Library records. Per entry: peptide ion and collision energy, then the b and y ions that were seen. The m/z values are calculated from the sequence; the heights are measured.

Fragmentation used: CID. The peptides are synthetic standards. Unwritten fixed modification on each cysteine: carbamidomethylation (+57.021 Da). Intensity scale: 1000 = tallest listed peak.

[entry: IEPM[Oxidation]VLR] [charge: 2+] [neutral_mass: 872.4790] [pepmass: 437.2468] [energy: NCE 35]
mass | Abundance | assignment
175.119 | 6 | y1
243.134 | 347 | b2
288.203 | 4 | y2
316.183 | 1000 | y5^2
340.187 | 1 | b3
380.705 | 8 | y6^2
387.271 | 7 | y3
487.222 | 1 | b4
534.307 | 3 | y4
586.291 | 3 | b5
631.360 | 766 | y5
699.375 | 9 | b6
760.402 | 7 | y6

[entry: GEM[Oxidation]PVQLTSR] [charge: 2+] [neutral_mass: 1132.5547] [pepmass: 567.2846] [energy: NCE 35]
mass | Abundance | assignment
175.119 | 122 | y1
187.071 | 10 | b2
262.151 | 67 | y2
334.107 | 258 | b3
352.208 | 4 | y6^2
363.199 | 124 | y3
400.735 | 20 | y7^2
431.159 | 21 | b4
474.253 | 723 | y8^2
476.283 | 150 | y4
530.228 | 114 | b5
538.774 | 32 | y9^2
604.341 | 149 | y5
658.286 | 66 | b6
703.410 | 47 | y6
771.371 | 97 | b7
800.462 | 1000 | y7
872.418 | 99 | b8
947.498 | 48 | y8
959.450 | 236 | b9

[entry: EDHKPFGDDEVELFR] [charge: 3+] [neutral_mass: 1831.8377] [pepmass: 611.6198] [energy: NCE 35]
mass | Abundance | assignment
175.119 | 17 | y1
191.572 | 1 | b3^2
218.139 | 4 | y3^2
245.077 | 55 | b2
255.619 | 3 | b4^2
282.661 | 6 | y4^2
304.145 | 4 | b5^2
322.187 | 145 | y2
332.195 | 51 | y5^2
377.680 | 6 | b6^2
382.136 | 31 | b3
396.716 | 7 | y6^2
406.190 | 21 | b7^2
435.271 | 359 | y3
463.704 | 107 | b8^2
510.231 | 27 | b4
521.217 | 67 | b9^2
540.254 | 18 | y9^2
564.314 | 1000 | y4
585.739 | 209 | b10^2
613.788 | 3 | y10^2
635.273 | 99 | b11^2
662.314 | 269 | y11^2
663.382 | 583 | y5
699.794 | 85 | b12^2
726.362 | 314 | y12^2
754.352 | 12 | b6
756.336 | 26 | b13^2
792.425 | 316 | y6
794.891 | 121 | y13^2
811.373 | 19 | b7
829.870 | 19 | b14^2
852.405 | 13 | y14^2
907.452 | 258 | y7
926.400 | 30 | b8
1022.479 | 38 | y8
1041.427 | 8 | b9
1079.500 | 61 | y9
1170.470 | 13 | b10
1226.569 | 6 | y10
1269.538 | 1 | b11
1323.622 | 12 | y11
1398.581 | 1 | b12

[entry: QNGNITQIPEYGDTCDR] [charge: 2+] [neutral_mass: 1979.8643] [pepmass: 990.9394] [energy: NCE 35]
mass | Abundance | assignment
300.130 | 1 | b3
414.173 | 4 | b4
450.177 | 7 | y3
527.257 | 11 | b5
551.224 | 36 | y4
613.261 | 2 | y10^2
628.305 | 10 | b6
666.251 | 11 | y5
677.291 | 2 | y11^2
723.273 | 85 | y6
727.814 | 5 | y12^2
756.363 | 30 | b7
784.357 | 2 | y13^2
841.378 | 13 | y14^2
869.448 | 145 | b8
886.336 | 53 | y7
926.910 | 3 | y16^2
966.500 | 3 | b9
1015.379 | 10 | y8
1095.543 | 27 | b10
1112.431 | 1000 | y9
1225.515 | 170 | y10
1258.606 | 18 | b11
1315.628 | 3 | b12
1353.574 | 44 | y11
1430.655 | 13 | b13
1454.622 | 86 | y12
1531.702 | 1 | b14
1567.706 | 9 | y13
1681.749 | 3 | y14
1691.733 | 1 | b15
1738.770 | 6 | y15
1806.760 | 4 | b16

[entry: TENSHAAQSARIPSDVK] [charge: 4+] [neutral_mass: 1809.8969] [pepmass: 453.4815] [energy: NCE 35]
mass | Abundance | assignment
147.113 | 35 | y1
181.108 | 2 | y3^2
224.624 | 1 | y4^2
231.098 | 133 | b2
246.181 | 377 | y2
272.164 | 5 | y7^3
273.150 | 2 | y5^2
285.119 | 28 | b5^2
320.638 | 31 | b6^2
329.692 | 7 | y6^2
345.140 | 10 | b3
356.156 | 24 | b7^2
361.208 | 8 | y3
367.540 | 11 | y10^3
385.183 | 20 | b11^3
391.219 | 10 | y11^3
407.743 | 13 | y7^2
414.898 | 33 | y12^3
420.186 | 80 | b8^2
422.878 | 39 | b12^3
443.261 | 25 | y8^2
448.240 | 9 | y4
455.229 | 1 | b13^3
460.585 | 72 | y13^3
463.702 | 15 | b9^2
484.239 | 16 | b14^3
486.777 | 71 | y9^2
489.595 | 109 | y14^3
499.220 | 27 | b10^2
522.582 | 533 | b15^3
527.609 | 1000 | y15^3
545.293 | 17 | y5
550.807 | 87 | y10^2
555.604 | 25 | b16^3
569.231 | 36 | b5
570.624 | 336 | y16^3
577.271 | 36 | b11^2
586.325 | 79 | y11^2
621.844 | 55 | y12^2
633.813 | 103 | b12^2
640.269 | 29 | b6
658.377 | 8 | y6
682.339 | 2 | b13^2
690.373 | 33 | y13^2
711.306 | 23 | b7
725.855 | 6 | b14^2
733.889 | 44 | y14^2
783.369 | 39 | b15^2
790.911 | 1 | y15^2
814.478 | 1 | y7
832.903 | 1 | b16^2
839.364 | 11 | b8
855.432 | 13 | y16^2
926.396 | 4 | b9
997.433 | 4 | b10

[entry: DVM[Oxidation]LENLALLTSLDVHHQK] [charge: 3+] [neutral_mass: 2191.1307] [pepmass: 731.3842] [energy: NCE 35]
mass | Abundance | assignment
215.103 | 13 | b2
275.148 | 6 | y4^2
275.171 | 6 | y2
324.682 | 7 | y5^2
362.138 | 128 | b3
412.230 | 11 | y3
438.738 | 2 | y7^2
475.222 | 40 | b4
482.254 | 3 | y8^2
532.778 | 11 | y9^2
549.289 | 9 | y4
589.320 | 9 | y10^2
604.265 | 38 | b5
645.862 | 23 | y11^2
648.358 | 14 | y5
681.380 | 76 | y12^2
718.308 | 8 | b6
737.922 | 6 | y13^2
763.385 | 10 | y6
794.944 | 277 | y14^2
831.392 | 17 | b7
859.465 | 630 | y15^2
876.469 | 3 | y7
890.961 | 2 | b16^2
902.429 | 6 | b8
916.007 | 1000 | y16^2
959.491 | 12 | b17^2
963.501 | 11 | y8
989.525 | 955 | y17^2
1015.513 | 4 | b9
1023.520 | 6 | b18^2
1064.548 | 9 | y9
1128.597 | 7 | b10
1177.632 | 2 | y10
1229.645 | 1 | b11
1290.716 | 1 | y11
1316.677 | 4 | b12
1361.754 | 1 | y12
1429.761 | 1 | b13
1544.788 | 1 | b14

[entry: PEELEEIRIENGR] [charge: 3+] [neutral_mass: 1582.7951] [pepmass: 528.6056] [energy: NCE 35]
mass | Abundance | assignment
173.595 | 1 | y3^2
175.119 | 3 | y1
227.103 | 81 | b2
232.140 | 1 | y2
238.117 | 1 | y4^2
346.183 | 23 | y3
356.145 | 54 | b3
372.709 | 18 | y6^2
429.251 | 337 | y7^2
469.229 | 27 | b4
475.226 | 8 | y4
493.773 | 100 | y8^2
498.753 | 14 | b8^2
555.295 | 4 | b9^2
558.294 | 92 | y9^2
588.310 | 20 | y5
598.272 | 19 | b5
614.836 | 143 | y10^2
619.817 | 11 | b10^2
676.838 | 3 | b11^2
679.357 | 1000 | y11^2
727.314 | 70 | b6
743.878 | 566 | y12^2
744.411 | 566 | y6
840.399 | 3 | b7
857.495 | 2 | y7
986.538 | 1 | y8
996.500 | 1 | b8
1109.584 | 1 | b9
1115.580 | 1 | y9
1238.626 | 1 | b10